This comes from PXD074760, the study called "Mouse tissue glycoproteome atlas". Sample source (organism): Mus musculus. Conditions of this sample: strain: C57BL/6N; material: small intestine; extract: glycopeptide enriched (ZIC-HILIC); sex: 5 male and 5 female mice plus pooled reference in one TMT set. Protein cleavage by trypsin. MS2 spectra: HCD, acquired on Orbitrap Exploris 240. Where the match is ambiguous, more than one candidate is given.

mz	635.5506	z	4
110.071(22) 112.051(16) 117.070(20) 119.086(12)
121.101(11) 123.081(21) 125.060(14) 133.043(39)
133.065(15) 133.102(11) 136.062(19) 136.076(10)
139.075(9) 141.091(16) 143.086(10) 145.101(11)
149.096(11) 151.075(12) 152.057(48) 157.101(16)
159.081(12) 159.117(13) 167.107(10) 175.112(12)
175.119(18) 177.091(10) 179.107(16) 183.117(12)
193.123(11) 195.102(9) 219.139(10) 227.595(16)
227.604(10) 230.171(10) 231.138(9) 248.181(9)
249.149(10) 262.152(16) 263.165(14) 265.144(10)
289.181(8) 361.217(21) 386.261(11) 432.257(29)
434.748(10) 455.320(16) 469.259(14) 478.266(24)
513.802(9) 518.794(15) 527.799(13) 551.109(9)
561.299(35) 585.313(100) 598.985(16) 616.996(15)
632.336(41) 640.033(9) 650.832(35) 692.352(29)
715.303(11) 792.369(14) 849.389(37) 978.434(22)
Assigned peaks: {"175.119": "y(1)", "262.152": "y(2)", "361.217": "y(3)", "432.257": "y(4)", "561.299": "y(5)", "632.336": "y(6)", "792.369": "y(7)", "849.389": "y(8)", "978.434": "y(9)", "455.320": "b(2)", "434.748": "b(5) 2+", "478.266": "b(6) 2+", "527.799": "b(7) 2+", "585.313": "b(8) 2+", "650.832": "b(9) 2+", "469.259": "b(6)-H2O 2+", "518.794": "b(7)-H2O 2+", "692.352": "b(10)-H2O 2+", "110.071": "immonium H", "133.043": "immonium C(cam)", "230.171": "intact tag"}
Proposed peptide: PK[+229.1629]HEFSVDMTC[+57.0215]EGC[+57.0215]AEAVSR
Confidence: 0.99
Mods: a TMT 6/10/11-plex tag on K2, carbamidomethylation on C11 and carbamidomethylation on C14
Share of listed intensity explained: 50%
Backbone bonds with an ion: 15 of 19
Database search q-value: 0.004
Protein: Copper transport protein ATOX1 (Atox1, O08997)
Position in protein: 2-21
Species: Mus musculus
Order taken from the database: P1-K2, H3-F5, T10-C11